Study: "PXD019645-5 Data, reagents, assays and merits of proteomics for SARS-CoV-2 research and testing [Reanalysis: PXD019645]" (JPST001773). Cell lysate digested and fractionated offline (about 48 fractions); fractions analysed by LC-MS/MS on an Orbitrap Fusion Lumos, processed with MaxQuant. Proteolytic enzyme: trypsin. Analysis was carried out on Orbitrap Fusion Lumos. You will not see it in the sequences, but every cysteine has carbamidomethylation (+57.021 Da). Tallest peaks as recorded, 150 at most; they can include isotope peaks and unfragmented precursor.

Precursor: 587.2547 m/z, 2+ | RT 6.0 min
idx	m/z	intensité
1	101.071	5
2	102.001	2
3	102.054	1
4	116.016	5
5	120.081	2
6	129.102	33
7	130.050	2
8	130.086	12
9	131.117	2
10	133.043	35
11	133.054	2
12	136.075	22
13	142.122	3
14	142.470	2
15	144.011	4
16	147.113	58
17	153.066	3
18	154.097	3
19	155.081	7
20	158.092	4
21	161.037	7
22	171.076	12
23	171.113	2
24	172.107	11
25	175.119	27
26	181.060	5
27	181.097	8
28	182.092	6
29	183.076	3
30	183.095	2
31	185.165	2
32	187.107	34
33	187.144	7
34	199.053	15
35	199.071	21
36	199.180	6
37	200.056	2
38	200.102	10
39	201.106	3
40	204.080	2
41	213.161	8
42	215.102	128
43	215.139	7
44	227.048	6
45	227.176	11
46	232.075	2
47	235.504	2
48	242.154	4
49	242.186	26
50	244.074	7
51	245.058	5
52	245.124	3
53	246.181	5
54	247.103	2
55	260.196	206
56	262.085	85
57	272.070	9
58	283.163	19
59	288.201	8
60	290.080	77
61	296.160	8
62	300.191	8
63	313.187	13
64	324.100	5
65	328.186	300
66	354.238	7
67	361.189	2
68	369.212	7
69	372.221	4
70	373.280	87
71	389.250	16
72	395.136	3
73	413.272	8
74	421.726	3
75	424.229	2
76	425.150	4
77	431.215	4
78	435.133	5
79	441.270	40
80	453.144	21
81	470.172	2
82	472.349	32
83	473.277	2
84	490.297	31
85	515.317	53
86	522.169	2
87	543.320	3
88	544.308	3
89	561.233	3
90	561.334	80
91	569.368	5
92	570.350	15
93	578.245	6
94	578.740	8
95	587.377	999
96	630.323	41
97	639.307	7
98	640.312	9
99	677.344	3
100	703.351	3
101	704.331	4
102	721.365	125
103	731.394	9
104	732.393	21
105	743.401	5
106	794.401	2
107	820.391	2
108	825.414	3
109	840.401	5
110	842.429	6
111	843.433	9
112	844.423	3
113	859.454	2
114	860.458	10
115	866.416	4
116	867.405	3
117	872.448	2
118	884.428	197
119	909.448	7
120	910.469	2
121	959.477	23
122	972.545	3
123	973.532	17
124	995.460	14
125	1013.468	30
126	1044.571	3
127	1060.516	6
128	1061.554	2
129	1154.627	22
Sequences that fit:
* CEYCATTLR (very high, 99%)
PTMs: only the fixed ones
Calculated mass: 1172.4954 Da
Precursor mass error: -0.5 ppm
Intensity explained: 25%
Backbone bonds with an ion: 8 of 8
What each peak is: y1 +R 175.119; y2 +L 288.201; y3 +T 389.250; y4 +T 490.297; y5 +A 561.334; y6 +C 721.365; y6^2 361.189; y7 +Y 884.428; y8 +E 1013.468; b2 +CE 290.080; b3 +Y 453.144; y1-17 158.092; y3-17 372.221; y5-18 543.320; y5-17 544.308; y6-18 703.351; y6-17 704.331; y7-18 866.416; y7-17 867.405; y8-18 995.460; b2-18 272.070; b3-18 435.133; a1 133.043; a2 262.085; a3 425.150; prec-18^2 578.245; prec-17^2 578.740; int YCA 395.136; immonium E 102.054; immonium Y 136.075
Probably mixed in: QALQTDPTAVK, 2+, precursor 586.32. Ions: y1 147.113; b2 200.102; y2 246.181; b3 313.187; y5 515.317; y7 731.394; y8 859.454